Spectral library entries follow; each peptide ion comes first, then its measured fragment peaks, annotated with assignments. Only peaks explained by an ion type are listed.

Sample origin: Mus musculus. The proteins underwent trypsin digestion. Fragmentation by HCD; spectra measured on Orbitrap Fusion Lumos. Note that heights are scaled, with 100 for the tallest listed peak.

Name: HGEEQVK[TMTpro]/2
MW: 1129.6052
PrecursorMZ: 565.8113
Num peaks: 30
110.07 100 Imm-H
167.09 12 a(2)
187.07 7 internal-GE
195.09 81 b(2)
258.11 6 internal-EQ
305.21 7 intact tag
306.12 38 b(3)-H2O
316.11 5 internal-GEE
324.13 29 b(3)
425.18 8 a(4)
435.16 6 b(4)-H2O
444.17 5 internal-GEEQ
451.32 96 y(1)
453.17 27 b(4)
550.39 52 y(2)
553.24 5 a(5)
556.81 25 prec-H2O^2
557.30 7 prec-NH3^2
563.22 5 b(5)-H2O
581.23 36 b(5)
652.31 18 a(6)
660.44 5 y(3)-H2O
661.42 13 y(3)-NH3
678.45 24 y(3)
680.30 34 b(6)
789.48 8 y(4)-H2O
807.49 30 y(4)
918.52 6 y(5)-H2O
936.53 28 y(5)
993.56 63 y(6)
Conf.: 0.99